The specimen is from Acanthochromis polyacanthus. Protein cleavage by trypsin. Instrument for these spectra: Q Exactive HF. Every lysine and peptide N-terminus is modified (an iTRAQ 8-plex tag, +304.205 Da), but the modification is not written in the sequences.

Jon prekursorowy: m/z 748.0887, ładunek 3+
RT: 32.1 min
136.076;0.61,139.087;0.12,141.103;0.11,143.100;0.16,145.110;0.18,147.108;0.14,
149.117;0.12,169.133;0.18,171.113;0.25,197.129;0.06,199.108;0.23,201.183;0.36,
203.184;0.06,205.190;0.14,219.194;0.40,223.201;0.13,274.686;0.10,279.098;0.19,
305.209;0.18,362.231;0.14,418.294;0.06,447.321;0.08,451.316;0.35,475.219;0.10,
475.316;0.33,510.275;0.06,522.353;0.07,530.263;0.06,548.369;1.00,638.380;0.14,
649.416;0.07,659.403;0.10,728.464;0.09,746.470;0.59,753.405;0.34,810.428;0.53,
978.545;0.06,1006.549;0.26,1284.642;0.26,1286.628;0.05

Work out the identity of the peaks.
451.316 (y1), 548.369 (y2), 274.686 (y2 2+), 649.416 (y3), 746.470 (y4), 362.231 (b1), 475.316 (b2), 638.380 (b3), 753.405 (b4), 810.428 (b5), 1006.549 (b7), 1284.642 (b9), 728.464 (y4-H2O), 447.321 (a2), 169.133 (internal PV-CO), 171.113 (internal PT-CO), 197.129 (internal PV), 199.108 (internal PT), 279.098 (internal YD), 475.219 (internal PVYD), 136.076 (imm(Y)), 305.209 (whole tag)

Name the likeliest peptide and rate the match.
#1 GIYDGPVYDVIPTPK, 0.99

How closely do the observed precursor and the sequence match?
The calculated m/z comes out at 748.0908, for an error of -2.8 ppm.

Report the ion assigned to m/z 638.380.
Identity of m/z 638.380: b3 - the first 3 residues (GIY), charge 1+.

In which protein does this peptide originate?
Dihydropyrimidinase-related protein 1 (A0A3Q1FPB6), residues 601 to 615; the same sequence is also encoded elsewhere (other genes: 1).

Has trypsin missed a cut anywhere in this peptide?
No missed sites.